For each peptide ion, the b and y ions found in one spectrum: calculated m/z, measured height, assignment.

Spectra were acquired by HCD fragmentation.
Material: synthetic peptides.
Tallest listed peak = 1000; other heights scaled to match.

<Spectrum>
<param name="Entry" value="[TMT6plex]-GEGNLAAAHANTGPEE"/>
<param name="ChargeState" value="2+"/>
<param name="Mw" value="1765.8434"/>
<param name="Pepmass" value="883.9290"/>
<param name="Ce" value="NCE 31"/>
<peaks>
<peak mass="148.060" rel="20" ion="y(1)"/>
<peak mass="277.103" rel="20" ion="y(2)"/>
<peak mass="287.192" rel="40" ion="b(1)"/>
<peak mass="374.156" rel="560" ion="y(3)"/>
<peak mass="416.234" rel="100" ion="b(2)"/>
<peak mass="431.177" rel="270" ion="y(4)"/>
<peak mass="473.256" rel="20" ion="b(3)"/>
<peak mass="525.780" rel="660" ion="b(9)^2"/>
<peak mass="532.225" rel="200" ion="y(5)"/>
<peak mass="561.299" rel="700" ion="b(10)^2"/>
<peak mass="587.299" rel="100" ion="b(4)"/>
<peak mass="618.320" rel="1000" ion="b(11)^2"/>
<peak mass="646.268" rel="210" ion="y(6)"/>
<peak mass="668.844" rel="620" ion="b(12)^2"/>
<peak mass="697.355" rel="660" ion="b(13)^2"/>
<peak mass="700.383" rel="210" ion="b(5)"/>
<peak mass="717.305" rel="170" ion="y(7)"/>
<peak mass="745.881" rel="90" ion="b(14)^2"/>
<peak mass="771.420" rel="390" ion="b(6)"/>
<peak mass="810.402" rel="550" ion="b(15)^2"/>
<peak mass="842.457" rel="580" ion="b(7)"/>
<peak mass="854.364" rel="260" ion="y(8)"/>
<peak mass="913.494" rel="910" ion="b(8)"/>
<peak mass="925.401" rel="110" ion="y(9)"/>
<peak mass="996.438" rel="80" ion="y(10)"/>
<peak mass="1050.553" rel="460" ion="b(9)"/>
<peak mass="1067.475" rel="30" ion="y(11)"/>
<peak mass="1121.590" rel="230" ion="b(10)"/>
<peak mass="1235.633" rel="100" ion="b(11)"/>
<peak mass="1393.702" rel="40" ion="b(13)"/>
</peaks>
</Spectrum>

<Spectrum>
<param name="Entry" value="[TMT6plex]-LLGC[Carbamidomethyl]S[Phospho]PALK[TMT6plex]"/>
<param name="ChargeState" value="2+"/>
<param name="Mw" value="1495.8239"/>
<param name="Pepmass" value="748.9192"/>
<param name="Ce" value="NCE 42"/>
<peaks>
<peak mass="343.254" rel="1000" ion="b(1)"/>
<peak mass="376.276" rel="810" ion="y(1)"/>
<peak mass="456.338" rel="420" ion="b(2)"/>
<peak mass="489.360" rel="350" ion="y(2)"/>
<peak mass="513.360" rel="340" ion="b(3)"/>
<peak mass="560.397" rel="80" ion="y(3)"/>
<peak mass="657.450" rel="850" ion="y(4)"/>
<peak mass="673.390" rel="170" ion="b(4)"/>
</peaks>
</Spectrum>

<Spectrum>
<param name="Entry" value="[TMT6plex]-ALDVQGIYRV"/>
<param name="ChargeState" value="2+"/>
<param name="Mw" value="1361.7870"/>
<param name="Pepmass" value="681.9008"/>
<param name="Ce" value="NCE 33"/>
<peaks>
<peak mass="301.207" rel="286" ion="b(1)"/>
<peak mass="414.291" rel="143" ion="b(2)"/>
<peak mass="529.318" rel="1000" ion="b(3)"/>
<peak mass="623.361" rel="428" ion="b(9)^2"/>
<peak mass="628.387" rel="143" ion="b(4)"/>
<peak mass="735.415" rel="143" ion="y(6)"/>
<peak mass="756.445" rel="143" ion="b(5)"/>
<peak mass="813.467" rel="286" ion="b(6)"/>
<peak mass="834.483" rel="714" ion="y(7)"/>
<peak mass="926.551" rel="286" ion="b(7)"/>
<peak mass="1062.594" rel="143" ion="y(9)"/>
</peaks>
</Spectrum>

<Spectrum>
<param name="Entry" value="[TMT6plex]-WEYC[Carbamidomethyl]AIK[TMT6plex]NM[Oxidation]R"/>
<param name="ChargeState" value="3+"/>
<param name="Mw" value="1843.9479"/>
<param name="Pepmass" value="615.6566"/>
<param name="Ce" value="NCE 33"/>
<peaks>
<peak mass="175.119" rel="941" ion="y(1)"/>
<peak mass="397.231" rel="59" ion="y(4)^2"/>
<peak mass="416.250" rel="412" ion="b(1)"/>
<peak mass="436.197" rel="118" ion="y(3)"/>
<peak mass="489.292" rel="118" ion="y(6)^2"/>
<peak mass="545.292" rel="1000" ion="b(2)"/>
<peak mass="569.307" rel="177" ion="y(7)^2"/>
<peak mass="650.839" rel="412" ion="y(8)^2"/>
<peak mass="705.386" rel="941" ion="b(7)^2"/>
<peak mass="708.355" rel="353" ion="b(3)"/>
<peak mass="715.360" rel="235" ion="y(9)^2"/>
<peak mass="762.408" rel="647" ion="b(8)^2"/>
<peak mass="835.925" rel="353" ion="b(9)^2"/>
<peak mass="868.386" rel="177" ion="b(4)"/>
<peak mass="939.423" rel="353" ion="b(5)"/>
<peak mass="1052.507" rel="59" ion="b(6)"/>
</peaks>
</Spectrum>

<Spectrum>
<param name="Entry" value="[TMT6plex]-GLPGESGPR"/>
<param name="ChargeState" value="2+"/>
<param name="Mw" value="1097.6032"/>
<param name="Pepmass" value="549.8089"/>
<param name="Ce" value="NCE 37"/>
<peaks>
<peak mass="175.119" rel="180" ion="y(1)"/>
<peak mass="272.172" rel="90" ion="y(2)"/>
<peak mass="287.192" rel="460" ion="b(1)"/>
<peak mass="329.193" rel="100" ion="y(3)"/>
<peak mass="350.175" rel="40" ion="y(7)^2"/>
<peak mass="400.276" rel="1000" ion="b(2)"/>
<peak mass="416.225" rel="940" ion="y(4)"/>
<peak mass="497.328" rel="40" ion="b(3)"/>
<peak mass="554.350" rel="210" ion="b(4)"/>
<peak mass="602.289" rel="70" ion="y(6)"/>
<peak mass="683.393" rel="670" ion="b(5)"/>
<peak mass="699.342" rel="970" ion="y(7)"/>
<peak mass="770.425" rel="290" ion="b(6)"/>
<peak mass="812.426" rel="110" ion="y(8)"/>
<peak mass="827.446" rel="450" ion="b(7)"/>
</peaks>
</Spectrum>

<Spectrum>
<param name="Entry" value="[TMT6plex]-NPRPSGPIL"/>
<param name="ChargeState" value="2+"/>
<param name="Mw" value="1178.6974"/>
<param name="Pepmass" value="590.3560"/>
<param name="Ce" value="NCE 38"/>
<peaks>
<peak mass="132.102" rel="101" ion="y(1)"/>
<peak mass="245.186" rel="22" ion="y(2)"/>
<peak mass="342.239" rel="180" ion="y(3)"/>
<peak mass="344.213" rel="1000" ion="b(1)"/>
<peak mass="347.714" rel="34" ion="b(4)^2"/>
<peak mass="391.230" rel="112" ion="b(5)^2"/>
<peak mass="399.260" rel="67" ion="y(4)"/>
<peak mass="419.740" rel="259" ion="b(6)^2"/>
<peak mass="441.266" rel="34" ion="b(2)"/>
<peak mass="468.267" rel="551" ion="b(7)^2"/>
<peak mass="524.809" rel="674" ion="b(8)^2"/>
<peak mass="583.345" rel="326" ion="y(6)"/>
<peak mass="597.367" rel="135" ion="b(3)"/>
<peak mass="739.446" rel="34" ion="y(7)"/>
<peak mass="836.499" rel="775" ion="y(8)"/>
<peak mass="838.473" rel="135" ion="b(6)"/>
</peaks>
</Spectrum>

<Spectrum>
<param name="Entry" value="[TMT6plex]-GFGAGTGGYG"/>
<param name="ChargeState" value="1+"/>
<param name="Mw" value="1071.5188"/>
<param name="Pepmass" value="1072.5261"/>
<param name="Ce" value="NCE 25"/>
<peaks>
<peak mass="239.103" rel="20" ion="y(2)"/>
<peak mass="287.192" rel="230" ion="b(1)"/>
<peak mass="434.260" rel="740" ion="b(2)"/>
<peak mass="454.193" rel="20" ion="y(5)"/>
<peak mass="491.282" rel="420" ion="b(3)"/>
<peak mass="511.215" rel="50" ion="y(6)"/>
<peak mass="562.319" rel="1000" ion="b(4)"/>
<peak mass="582.252" rel="40" ion="y(7)"/>
<peak mass="619.340" rel="500" ion="b(5)"/>
<peak mass="639.273" rel="100" ion="y(8)"/>
<peak mass="720.388" rel="780" ion="b(6)"/>
<peak mass="777.409" rel="500" ion="b(7)"/>
<peak mass="786.342" rel="150" ion="y(9)"/>
<peak mass="834.431" rel="580" ion="b(8)"/>
<peak mass="997.494" rel="980" ion="b(9)"/>
</peaks>
</Spectrum>

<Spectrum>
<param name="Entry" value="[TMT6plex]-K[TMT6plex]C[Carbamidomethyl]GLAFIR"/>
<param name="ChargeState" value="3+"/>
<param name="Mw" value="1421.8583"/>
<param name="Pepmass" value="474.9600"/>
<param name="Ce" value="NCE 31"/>
<peaks>
<peak mass="175.119" rel="752" ion="y(1)"/>
<peak mass="288.203" rel="21" ion="y(2)"/>
<peak mass="294.218" rel="62" ion="b(1)^2"/>
<peak mass="374.233" rel="41" ion="b(2)^2"/>
<peak mass="402.744" rel="72" ion="b(3)^2"/>
<peak mass="435.271" rel="31" ion="y(3)"/>
<peak mass="459.286" rel="186" ion="b(4)^2"/>
<peak mass="494.804" rel="670" ion="b(5)^2"/>
<peak mass="506.309" rel="82" ion="y(4)"/>
<peak mass="568.339" rel="1000" ion="b(6)^2"/>
<peak mass="619.393" rel="41" ion="y(5)"/>
<peak mass="624.881" rel="351" ion="b(7)^2"/>
<peak mass="676.414" rel="82" ion="y(6)"/>
<peak mass="747.459" rel="21" ion="b(2)"/>
<peak mass="836.445" rel="93" ion="y(7)"/>
<peak mass="988.601" rel="21" ion="b(5)"/>
<peak mass="1135.670" rel="21" ion="b(6)"/>
</peaks>
</Spectrum>

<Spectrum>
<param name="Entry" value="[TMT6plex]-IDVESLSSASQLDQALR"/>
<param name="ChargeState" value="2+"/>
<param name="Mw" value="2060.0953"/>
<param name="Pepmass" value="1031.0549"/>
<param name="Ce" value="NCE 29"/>
<peaks>
<peak mass="458.281" rel="667" ion="b(2)"/>
<peak mass="487.299" rel="1000" ion="y(4)"/>
<peak mass="686.392" rel="667" ion="b(4)"/>
<peak mass="1175.601" rel="333" ion="y(11)"/>
<peak mass="1375.718" rel="333" ion="y(13)"/>
<peak mass="1574.811" rel="667" ion="b(13)"/>
<peak mass="1603.829" rel="667" ion="y(15)"/>
<peak mass="1718.856" rel="333" ion="y(16)"/>
</peaks>
</Spectrum>

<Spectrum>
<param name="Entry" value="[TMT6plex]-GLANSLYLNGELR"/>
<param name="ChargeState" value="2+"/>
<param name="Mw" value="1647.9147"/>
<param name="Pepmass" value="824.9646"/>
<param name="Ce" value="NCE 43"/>
<peaks>
<peak mass="175.119" rel="990" ion="y(1)"/>
<peak mass="287.192" rel="970" ion="b(1)"/>
<peak mass="288.203" rel="1000" ion="y(2)"/>
<peak mass="400.276" rel="710" ion="b(2)"/>
<peak mass="417.246" rel="40" ion="y(3)"/>
<peak mass="471.313" rel="460" ion="b(3)"/>
<peak mass="474.267" rel="180" ion="y(4)"/>
<peak mass="585.356" rel="550" ion="b(4)"/>
<peak mass="588.310" rel="110" ion="y(5)"/>
<peak mass="672.388" rel="900" ion="b(5)"/>
<peak mass="701.394" rel="120" ion="y(6)"/>
<peak mass="785.472" rel="680" ion="b(6)"/>
<peak mass="864.457" rel="150" ion="y(7)"/>
<peak mass="948.535" rel="300" ion="b(7)"/>
<peak mass="977.541" rel="80" ion="y(8)"/>
<peak mass="1061.619" rel="50" ion="b(8)"/>
<peak mass="1064.573" rel="80" ion="y(9)"/>
<peak mass="1175.662" rel="30" ion="b(9)"/>
<peak mass="1178.616" rel="70" ion="y(10)"/>
<peak mass="1249.654" rel="80" ion="y(11)"/>
<peak mass="1362.738" rel="40" ion="y(12)"/>
</peaks>
</Spectrum>

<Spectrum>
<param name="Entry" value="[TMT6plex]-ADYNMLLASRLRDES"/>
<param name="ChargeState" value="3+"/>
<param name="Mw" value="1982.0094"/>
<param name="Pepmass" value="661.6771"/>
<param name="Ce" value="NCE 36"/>
<peaks>
<peak mass="106.050" rel="44" ion="y(1)"/>
<peak mass="301.207" rel="88" ion="b(1)"/>
<peak mass="388.206" rel="22" ion="y(6)^2"/>
<peak mass="416.234" rel="417" ion="b(2)"/>
<peak mass="431.723" rel="33" ion="y(7)^2"/>
<peak mass="467.241" rel="33" ion="y(8)^2"/>
<peak mass="506.221" rel="44" ion="y(4)"/>
<peak mass="523.783" rel="33" ion="y(9)^2"/>
<peak mass="579.298" rel="220" ion="b(3)"/>
<peak mass="619.305" rel="121" ion="y(5)"/>
<peak mass="645.845" rel="44" ion="y(11)^2"/>
<peak mass="682.863" rel="66" ion="b(10)^2"/>
<peak mass="693.341" rel="1000" ion="b(4)"/>
<peak mass="702.867" rel="33" ion="y(12)^2"/>
<peak mass="739.405" rel="33" ion="b(11)^2"/>
<peak mass="775.406" rel="33" ion="y(6)"/>
<peak mass="784.398" rel="319" ion="y(13)^2"/>
<peak mass="824.381" rel="582" ion="b(5)"/>
<peak mass="841.912" rel="66" ion="y(14)^2"/>
<peak mass="862.438" rel="44" ion="y(7)"/>
<peak mass="933.475" rel="33" ion="y(8)"/>
<peak mass="937.465" rel="198" ion="b(6)"/>
<peak mass="1046.559" rel="22" ion="y(9)"/>
<peak mass="1050.549" rel="22" ion="b(7)"/>
</peaks>
</Spectrum>

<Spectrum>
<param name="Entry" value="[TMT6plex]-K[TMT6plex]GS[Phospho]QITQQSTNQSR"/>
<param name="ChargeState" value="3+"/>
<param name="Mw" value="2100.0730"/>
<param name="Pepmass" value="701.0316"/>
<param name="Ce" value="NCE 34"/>
<peaks>
<peak mass="175.119" rel="260" ion="y(1)"/>
<peak mass="262.151" rel="100" ion="y(2)"/>
<peak mass="294.218" rel="100" ion="b(1)^2"/>
<peak mass="322.728" rel="160" ion="b(2)^2"/>
<peak mass="390.210" rel="100" ion="y(3)"/>
<peak mass="406.228" rel="370" ion="b(3)^2"/>
<peak mass="470.257" rel="80" ion="b(4)^2"/>
<peak mass="474.728" rel="50" ion="y(8)^2"/>
<peak mass="504.252" rel="120" ion="y(4)"/>
<peak mass="526.799" rel="1000" ion="b(5)^2"/>
<peak mass="577.323" rel="60" ion="b(6)^2"/>
<peak mass="605.300" rel="210" ion="y(5)"/>
<peak mass="641.352" rel="240" ion="b(7)^2"/>
<peak mass="692.332" rel="590" ion="y(6)"/>
<peak mass="705.381" rel="330" ion="b(8)^2"/>
<peak mass="748.897" rel="50" ion="b(9)^2"/>
<peak mass="799.421" rel="40" ion="b(10)^2"/>
<peak mass="820.391" rel="380" ion="y(7)"/>
<peak mass="856.443" rel="40" ion="b(11)^2"/>
<peak mass="920.472" rel="70" ion="b(12)^2"/>
<peak mass="948.449" rel="340" ion="y(8)"/>
<peak mass="963.988" rel="70" ion="b(13)^2"/>
<peak mass="1049.497" rel="650" ion="y(9)"/>
<peak mass="1162.581" rel="130" ion="y(10)"/>
<peak mass="1290.640" rel="160" ion="y(11)"/>
</peaks>
</Spectrum>

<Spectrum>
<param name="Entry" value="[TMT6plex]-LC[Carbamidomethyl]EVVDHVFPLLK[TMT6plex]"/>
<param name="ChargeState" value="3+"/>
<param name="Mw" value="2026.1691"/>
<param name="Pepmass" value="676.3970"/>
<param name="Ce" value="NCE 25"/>
<peaks>
<peak mass="350.252" rel="80" ion="y(4)^2"/>
<peak mass="376.276" rel="70" ion="y(1)"/>
<peak mass="423.786" rel="90" ion="y(5)^2"/>
<peak mass="489.360" rel="60" ion="y(2)"/>
<peak mass="541.779" rel="730" ion="b(7)^2"/>
<peak mass="591.313" rel="1000" ion="b(8)^2"/>
<peak mass="599.363" rel="10" ion="y(8)^2"/>
<peak mass="602.444" rel="40" ion="y(3)"/>
<peak mass="632.328" rel="20" ion="b(3)"/>
<peak mass="664.847" rel="950" ion="b(9)^2"/>
<peak mass="699.497" rel="860" ion="y(4)"/>
<peak mass="713.374" rel="30" ion="b(10)^2"/>
<peak mass="731.396" rel="20" ion="b(4)"/>
<peak mass="769.916" rel="50" ion="b(11)^2"/>
<peak mass="826.458" rel="40" ion="b(12)^2"/>
<peak mass="830.464" rel="30" ion="b(5)"/>
<peak mass="846.565" rel="520" ion="y(5)"/>
<peak mass="945.491" rel="120" ion="b(6)"/>
<peak mass="945.633" rel="40" ion="y(6)"/>
<peak mass="1082.550" rel="40" ion="b(7)"/>
<peak mass="1181.619" rel="30" ion="b(8)"/>
<peak mass="1328.687" rel="20" ion="b(9)"/>
</peaks>
</Spectrum>